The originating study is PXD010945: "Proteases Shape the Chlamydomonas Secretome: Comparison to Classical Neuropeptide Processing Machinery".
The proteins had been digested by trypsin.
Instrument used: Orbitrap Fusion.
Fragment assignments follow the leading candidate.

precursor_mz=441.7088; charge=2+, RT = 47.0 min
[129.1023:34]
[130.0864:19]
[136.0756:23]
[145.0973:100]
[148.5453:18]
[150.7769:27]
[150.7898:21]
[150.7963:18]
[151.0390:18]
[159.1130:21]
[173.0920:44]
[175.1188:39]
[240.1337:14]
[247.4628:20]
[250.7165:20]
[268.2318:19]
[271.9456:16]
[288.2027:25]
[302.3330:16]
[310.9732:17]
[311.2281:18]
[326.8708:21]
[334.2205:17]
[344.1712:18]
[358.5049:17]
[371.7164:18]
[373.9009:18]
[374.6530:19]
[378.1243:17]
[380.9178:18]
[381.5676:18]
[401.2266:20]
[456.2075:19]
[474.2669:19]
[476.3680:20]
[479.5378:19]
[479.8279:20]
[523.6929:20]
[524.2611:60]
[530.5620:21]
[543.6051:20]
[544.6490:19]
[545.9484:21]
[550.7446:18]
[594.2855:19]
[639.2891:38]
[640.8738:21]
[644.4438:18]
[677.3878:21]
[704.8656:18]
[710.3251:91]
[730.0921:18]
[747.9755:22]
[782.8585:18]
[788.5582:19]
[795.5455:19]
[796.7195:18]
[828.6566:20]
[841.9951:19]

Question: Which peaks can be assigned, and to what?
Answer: y1 +R = 175.1188; y3 +YW = 524.2611; y4 +D = 639.2891; y5 +A = 710.3251; b2 +TA = 173.0920; y2-NH3 = 344.1712; a2 = 145.0973; imm. Y = 136.0756

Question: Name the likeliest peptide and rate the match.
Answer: TAADYWR [high, 95%]

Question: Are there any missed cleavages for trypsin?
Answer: No site was missed.

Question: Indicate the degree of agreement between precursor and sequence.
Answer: The mass error is -0.1 ppm, as the calculated m/z is 441.7089.

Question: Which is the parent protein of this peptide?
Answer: Phosphotyrosine protein phosphatase I domain-containing protein (CHLRE_14g632767v5, A0A2K3CYU2), residues 205 to 211.